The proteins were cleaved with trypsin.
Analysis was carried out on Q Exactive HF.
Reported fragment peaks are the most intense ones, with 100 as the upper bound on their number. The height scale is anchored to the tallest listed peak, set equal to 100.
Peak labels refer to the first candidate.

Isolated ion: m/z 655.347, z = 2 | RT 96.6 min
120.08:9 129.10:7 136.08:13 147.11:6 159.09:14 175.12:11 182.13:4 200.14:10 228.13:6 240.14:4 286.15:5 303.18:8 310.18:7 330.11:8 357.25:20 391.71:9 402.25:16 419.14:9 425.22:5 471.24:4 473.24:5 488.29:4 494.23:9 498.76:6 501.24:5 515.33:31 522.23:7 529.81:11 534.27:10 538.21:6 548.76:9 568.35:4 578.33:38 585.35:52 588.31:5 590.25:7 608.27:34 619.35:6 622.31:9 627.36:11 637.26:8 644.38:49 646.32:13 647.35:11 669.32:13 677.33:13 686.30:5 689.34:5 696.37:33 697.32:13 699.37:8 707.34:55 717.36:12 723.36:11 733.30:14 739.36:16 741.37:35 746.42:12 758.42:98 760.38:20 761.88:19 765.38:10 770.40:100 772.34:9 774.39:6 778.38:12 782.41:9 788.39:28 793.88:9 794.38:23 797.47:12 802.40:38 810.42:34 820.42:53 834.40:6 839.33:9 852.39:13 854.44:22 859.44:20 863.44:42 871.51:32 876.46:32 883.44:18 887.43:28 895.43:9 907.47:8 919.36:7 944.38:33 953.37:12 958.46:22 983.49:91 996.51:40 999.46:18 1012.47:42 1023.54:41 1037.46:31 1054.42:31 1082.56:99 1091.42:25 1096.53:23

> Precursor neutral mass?
1308.679 Da, obtained as 2 × (m/z − 1.00728).

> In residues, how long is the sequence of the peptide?
Residues: 11.

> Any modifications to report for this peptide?
No, none.

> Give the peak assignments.
y9 (1082.56); y8 (983.49); y6 (707.34); y7 (820.42); b5-H2O (585.35); y5 (608.27); immonium Y (136.08); a2 (200.14); y4 (494.23); b3-NH3 (310.18); y1-H2O (129.10); y1 (147.11); b2 (228.13); b4-NH3 (473.24)

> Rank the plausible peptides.
QVVYLVNMSEK (0.99)

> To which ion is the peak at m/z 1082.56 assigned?
The peak at m/z 1082.56 is the ion y9, which here means the last 9 residues (VYLVNMSEK), charge 1+.

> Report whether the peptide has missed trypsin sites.
Zero.

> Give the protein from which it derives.
Obg-like ATPase 1 (BN1205_031520, B9PZI4, Toxoplasma gondii), residues 224 to 234.

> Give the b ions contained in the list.
b2.